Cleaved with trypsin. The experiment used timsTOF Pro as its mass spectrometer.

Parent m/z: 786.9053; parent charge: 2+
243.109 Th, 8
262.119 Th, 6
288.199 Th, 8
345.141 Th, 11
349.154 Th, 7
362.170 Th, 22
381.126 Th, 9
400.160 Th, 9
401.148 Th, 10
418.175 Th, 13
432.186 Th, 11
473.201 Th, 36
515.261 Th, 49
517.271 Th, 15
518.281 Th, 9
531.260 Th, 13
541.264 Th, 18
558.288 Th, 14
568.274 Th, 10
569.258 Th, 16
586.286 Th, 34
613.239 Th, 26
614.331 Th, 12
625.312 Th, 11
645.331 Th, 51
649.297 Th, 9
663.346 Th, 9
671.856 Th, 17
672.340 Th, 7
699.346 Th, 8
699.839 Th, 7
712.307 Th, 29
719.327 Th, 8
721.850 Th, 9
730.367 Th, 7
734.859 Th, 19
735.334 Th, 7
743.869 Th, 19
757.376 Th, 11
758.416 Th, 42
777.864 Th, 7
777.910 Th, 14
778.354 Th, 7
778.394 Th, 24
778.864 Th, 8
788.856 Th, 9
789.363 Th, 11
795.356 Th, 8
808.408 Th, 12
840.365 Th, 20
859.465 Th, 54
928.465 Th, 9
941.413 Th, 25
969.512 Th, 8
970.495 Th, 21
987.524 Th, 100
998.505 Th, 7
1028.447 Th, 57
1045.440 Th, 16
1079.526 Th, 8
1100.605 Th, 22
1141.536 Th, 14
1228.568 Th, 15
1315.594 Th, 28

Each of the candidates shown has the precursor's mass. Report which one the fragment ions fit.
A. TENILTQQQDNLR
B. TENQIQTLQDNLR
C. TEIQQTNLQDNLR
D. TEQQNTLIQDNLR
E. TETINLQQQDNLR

B, which is TENQIQTLQDNLR. Count of matched b and y ions: 7 for A, 12 for B, 6 for C, 6 for D and 5 for E.

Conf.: confident, 99%
Ion assignments: {"987.524": "y8", "859.465": "y7", "645.331": "y5", "758.416": "y6", "473.201": "b4", "586.286": "b5", "778.394": "prec-NH3²⁺", "1100.605": "y9", "970.495": "y8-NH3", "671.856": "y11²⁺", "569.258": "b5-NH3", "517.271": "y4", "777.910": "prec-H2O²⁺", "558.288": "a5", "345.141": "b3", "568.274": "b5-H2O", "928.465": "b8", "663.346": "y11-NH3²⁺", "969.512": "y8-H2O", "243.109": "int(NQ)", "288.199": "y2"}